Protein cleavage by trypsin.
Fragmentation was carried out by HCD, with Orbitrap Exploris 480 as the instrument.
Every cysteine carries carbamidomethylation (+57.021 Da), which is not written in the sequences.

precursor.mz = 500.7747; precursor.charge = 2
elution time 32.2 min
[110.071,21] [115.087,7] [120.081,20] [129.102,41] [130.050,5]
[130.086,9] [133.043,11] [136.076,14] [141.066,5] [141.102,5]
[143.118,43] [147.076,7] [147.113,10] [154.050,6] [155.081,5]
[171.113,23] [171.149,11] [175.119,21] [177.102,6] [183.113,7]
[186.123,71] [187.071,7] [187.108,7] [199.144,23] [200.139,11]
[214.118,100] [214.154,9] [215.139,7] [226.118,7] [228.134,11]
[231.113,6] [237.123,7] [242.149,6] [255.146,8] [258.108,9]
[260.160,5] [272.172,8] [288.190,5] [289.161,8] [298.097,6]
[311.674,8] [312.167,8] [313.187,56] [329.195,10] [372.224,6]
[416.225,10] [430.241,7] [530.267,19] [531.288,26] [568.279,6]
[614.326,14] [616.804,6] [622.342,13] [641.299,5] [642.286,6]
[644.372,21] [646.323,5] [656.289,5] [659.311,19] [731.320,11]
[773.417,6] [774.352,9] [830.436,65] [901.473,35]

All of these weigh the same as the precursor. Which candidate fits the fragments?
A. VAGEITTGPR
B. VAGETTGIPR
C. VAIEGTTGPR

A; VAGEITTGPR.

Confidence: 0.99
Labelled peaks:
a2 143.118
b2 171.113
y1 175.119
a3 200.139
b3 228.134
y2-NH3 255.146
internal-AGE 258.108
y2 272.172
y3-NH3 312.167
y3 329.195
y4 430.241
y5 531.288
y6 644.372
y7 773.417
y8 830.436
y9 901.473